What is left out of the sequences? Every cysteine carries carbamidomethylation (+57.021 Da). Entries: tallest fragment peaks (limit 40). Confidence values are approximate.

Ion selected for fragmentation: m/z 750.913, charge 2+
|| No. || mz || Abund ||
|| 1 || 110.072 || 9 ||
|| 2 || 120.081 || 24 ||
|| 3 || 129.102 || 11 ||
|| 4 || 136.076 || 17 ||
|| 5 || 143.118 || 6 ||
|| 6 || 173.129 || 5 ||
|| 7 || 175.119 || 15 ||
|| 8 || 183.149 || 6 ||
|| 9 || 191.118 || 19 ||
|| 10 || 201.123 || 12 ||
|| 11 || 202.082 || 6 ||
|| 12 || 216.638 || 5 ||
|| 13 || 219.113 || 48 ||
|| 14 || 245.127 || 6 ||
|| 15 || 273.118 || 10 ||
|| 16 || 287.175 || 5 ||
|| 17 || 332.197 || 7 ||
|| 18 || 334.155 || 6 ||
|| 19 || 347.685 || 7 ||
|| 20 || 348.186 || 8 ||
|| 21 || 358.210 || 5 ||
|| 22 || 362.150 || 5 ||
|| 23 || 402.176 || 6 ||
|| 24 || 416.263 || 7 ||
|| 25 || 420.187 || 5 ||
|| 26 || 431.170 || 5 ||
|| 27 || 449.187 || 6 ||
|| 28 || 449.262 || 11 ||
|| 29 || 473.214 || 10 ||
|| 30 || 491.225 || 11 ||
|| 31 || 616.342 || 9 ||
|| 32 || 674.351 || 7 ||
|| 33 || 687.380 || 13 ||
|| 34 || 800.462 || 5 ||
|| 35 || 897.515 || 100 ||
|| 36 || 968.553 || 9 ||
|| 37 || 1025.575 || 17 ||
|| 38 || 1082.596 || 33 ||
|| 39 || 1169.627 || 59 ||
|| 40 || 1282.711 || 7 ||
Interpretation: FAISGGAPLAAEIQR
Confidence: almost certain, 99%
PTMs: none
Backbone bonds with an ion: 11 of 14
Measured neutral mass: 1499.811 Da
Order not shown by the fragments: F1-A2, A11-E12, I13-Q14
Peak labels:
- 897.515: y8
- 1169.627: y12
- 219.113: b2
- 1082.596: y11
- 120.081: imm(F)
- 191.118: a2
- 1025.575: y10
- 175.119: y1
- 687.380: y6
- 201.123: internal-IS
- 449.262: y8(2+)
- 273.118: internal-SGGA
- 968.553: y9
- 616.342: y5
- 416.263: y3
- 1282.711: y13
- 332.197: b3
- 202.082: internal-SGG
- 173.129: internal-IS-CO
- 800.462: y7

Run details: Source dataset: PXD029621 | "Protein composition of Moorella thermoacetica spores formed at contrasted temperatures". The sample analysed here came from Moorella thermoacetica ATCC 39073. Experimental condition: strain: ATCC 39073; material: spores; treatment: sporulation at 55 °C; medium: meat liver agar; extract: total spore protein extract. The proteins had been digested by trypsin. The mass spectrometer used was Exactive Plus, with HCD as the fragmentation method.